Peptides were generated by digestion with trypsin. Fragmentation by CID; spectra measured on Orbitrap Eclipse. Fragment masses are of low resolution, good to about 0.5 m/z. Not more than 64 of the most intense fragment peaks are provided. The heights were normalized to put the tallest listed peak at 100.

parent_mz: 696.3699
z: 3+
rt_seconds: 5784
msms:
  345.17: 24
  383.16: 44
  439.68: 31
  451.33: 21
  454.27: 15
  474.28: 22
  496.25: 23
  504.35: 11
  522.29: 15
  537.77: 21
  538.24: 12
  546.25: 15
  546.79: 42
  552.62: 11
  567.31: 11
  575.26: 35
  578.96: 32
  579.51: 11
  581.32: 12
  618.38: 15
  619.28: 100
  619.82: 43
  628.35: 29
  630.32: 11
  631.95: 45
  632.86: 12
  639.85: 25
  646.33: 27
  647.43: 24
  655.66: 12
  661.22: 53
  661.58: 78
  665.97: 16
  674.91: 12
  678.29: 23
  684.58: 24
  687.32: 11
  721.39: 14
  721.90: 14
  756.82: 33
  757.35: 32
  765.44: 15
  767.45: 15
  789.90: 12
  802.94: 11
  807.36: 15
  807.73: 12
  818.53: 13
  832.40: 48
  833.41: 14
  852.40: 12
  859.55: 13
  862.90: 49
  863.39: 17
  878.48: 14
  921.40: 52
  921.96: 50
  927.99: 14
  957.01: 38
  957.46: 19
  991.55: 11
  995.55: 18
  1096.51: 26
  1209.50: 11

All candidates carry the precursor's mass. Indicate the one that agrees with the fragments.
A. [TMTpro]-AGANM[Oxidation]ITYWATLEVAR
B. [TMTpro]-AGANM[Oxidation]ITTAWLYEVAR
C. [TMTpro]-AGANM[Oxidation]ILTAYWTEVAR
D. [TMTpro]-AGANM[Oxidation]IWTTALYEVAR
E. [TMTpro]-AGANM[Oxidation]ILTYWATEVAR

E, sequence [TMTpro]-AGANM[Oxidation]ILTYWATEVAR. For the b and y ions, the match counts are 8 for A, 8 for B, 12 for C, 8 for D and 14 for E.

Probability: 99%
Peak assignments: 345.17 = y_3, 474.28 = y_4, 575.26 = y_5, 646.33 = y_6, 832.40 = y_7, 995.55 = y_8, 1096.51 = y_9, 1209.50 = y_10, 661.58 = y_11^2, 504.35 = b_3, 618.38 = b_4, 765.44 = b_5, 878.48 = b_6, 991.55 = b_7, 546.79 = b_8^2, 721.39 = b_10^2, 756.82 = b_11^2, 807.36 = b_12^2, 921.40 = b_14^2, 957.01 = b_15^2, 537.77 = b_8-H2O^2, 619.28 = b_9-H2O^2, 862.90 = b_13-H2O^2, 628.35 = b_9^2 or y_6-H2O, 833.41 = y_7 13C